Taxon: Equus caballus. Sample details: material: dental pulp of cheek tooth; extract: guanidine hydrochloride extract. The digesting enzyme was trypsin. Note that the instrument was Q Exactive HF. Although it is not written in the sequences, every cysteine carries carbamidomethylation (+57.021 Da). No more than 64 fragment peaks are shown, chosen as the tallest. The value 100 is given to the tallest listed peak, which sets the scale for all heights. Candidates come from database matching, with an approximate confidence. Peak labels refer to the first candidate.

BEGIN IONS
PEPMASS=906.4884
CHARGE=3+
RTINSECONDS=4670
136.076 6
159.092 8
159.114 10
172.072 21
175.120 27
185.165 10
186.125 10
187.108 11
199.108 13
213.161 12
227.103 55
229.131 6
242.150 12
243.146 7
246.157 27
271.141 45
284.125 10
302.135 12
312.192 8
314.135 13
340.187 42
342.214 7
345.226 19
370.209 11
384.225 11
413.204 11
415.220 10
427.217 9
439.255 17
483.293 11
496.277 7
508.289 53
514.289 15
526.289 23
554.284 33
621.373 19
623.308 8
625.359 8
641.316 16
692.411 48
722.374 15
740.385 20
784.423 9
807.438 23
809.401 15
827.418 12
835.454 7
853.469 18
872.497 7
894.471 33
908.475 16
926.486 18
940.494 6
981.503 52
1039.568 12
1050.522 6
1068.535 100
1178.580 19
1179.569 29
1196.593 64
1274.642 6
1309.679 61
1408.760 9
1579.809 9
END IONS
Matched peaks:
175.120	y1 +R
246.157	y2 +A
345.226	y3 +V
508.289	y4 +Y
621.373	y5 +I
692.411	y6 +A
807.438	y7 +D
894.471	y8 +S
981.503	y9 +S
1068.535	y10 +S
1196.593	y11 +Q
1579.809	y15
187.108	b2 +VS
413.204	b4 +PE
526.289	b5 +I
625.359	b6 +V
740.385	b7 +D
827.418	b8 +S
926.486	b9 +V
1039.568	b10 +I
1408.760	b14
229.131	y2-NH3
1050.522	y10-H2O
1178.580	y11-H2O
1179.569	y11-NH3
722.374	b7-H2O
809.401	b8-H2O
908.475	b9-H2O
159.114	a2
172.072	int GN
185.165	int IV-CO
199.108	int PE-CO
213.161	int IV
227.103	int PE
242.150	int LQ
271.141	int VGN
284.125	int VDS-H2O
302.135	int VDS
314.135	int SPE
340.187	int PEI
370.209	int VGNV
384.225	int IVGN
415.220	int IVDS
427.217	int SPEI
439.255	int PEIV
554.284	int PEIVD
641.316	int PEIVDS
136.076	imm(Y)
ID: VSPEIVDSVIVGNVLQSSSDAIYVAR (99%)
Modified residues: none
Elemental formula: C119H197N31O41
Protein match: Mitochondrial 3-ketoacyl-CoA thiolase-like protein (ACAA2, K9K2H8)
Order not fixed by the main ion series: V1-S2, P3-E4, G12-V14